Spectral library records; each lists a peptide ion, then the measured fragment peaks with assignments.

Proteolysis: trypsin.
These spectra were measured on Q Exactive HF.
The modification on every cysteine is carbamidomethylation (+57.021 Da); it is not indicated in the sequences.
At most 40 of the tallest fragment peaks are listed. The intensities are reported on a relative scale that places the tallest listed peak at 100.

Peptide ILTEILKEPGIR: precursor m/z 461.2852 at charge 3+
167.02 5
175.12 8 y1
197.13 8 int(LT-H2O)
199.18 60 a2
203.10 23 int(TE-CO)
215.14 7 int(LT)
227.17 9 b2
231.10 54 int(TE)
242.19 7 int(LK)
326.17 10 int(LTE-H2O)
331.12 6
340.26 23
344.18 28 int(LTE)
425.25 7 y4-NH3
442.28 100 y4
457.27 7
527.82 7 y9^2+
571.32 33 y5
578.34 12 y10^2+
699.41 55 y6
812.50 58 y7
925.57 23 y8
Assignment confidence: high, 99%

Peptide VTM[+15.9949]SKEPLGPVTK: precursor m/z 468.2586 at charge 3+
151.06 6
155.08 6 int(GP)
169.13 7
173.13 38 a2
175.12 5
183.15 7
185.09 4
195.11 5
201.12 23 b2
214.05 5
216.13 20 int(SK)
222.64 5 y4^2+
230.15 8 y2-H2O
235.07 5 int(M[+15.9949]S)
248.16 59 y2
249.09 9 int(TM[+15.9949])
254.15 8 int(GPV)
356.22 11 y7^2+
371.18 6
444.28 25 y4
492.21 8 int(M[+15.9949]SKE)
501.30 100 y5
593.26 8
598.34 8
601.83 20 y11^2+
614.38 18 y6
620.35 21 y12-CH4SO^2+
652.35 21 y12^2+
711.44 85 y7
822.47 7 y8-H2O
840.48 12 y8
1055.60 11 y10
Assignment confidence: high, 99%

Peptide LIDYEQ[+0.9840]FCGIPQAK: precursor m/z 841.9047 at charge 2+
161.79 2
198.12 2 int(PQ-CO)
199.18 36 a2
218.15 10 y2
226.12 17 int(PQ)
227.18 8 b2
229.12 3 int(ID)
251.10 10 int(DY-CO)
259.09 2 int(EQ[+0.9840])
279.10 3 int(DY)
297.15 8 int(PQA)
329.18 3 y3-NH3
342.20 20 b3
343.20 3
408.14 3 int(DYE)
425.25 4 y4-H2O
443.26 100 y4
521.23 3
613.37 9 y6
773.39 10 y7
920.46 10 y8
1049.50 4 y9
1178.54 4 y10
1309.71 5
1456.65 11 y12
Assignment confidence: high, 99%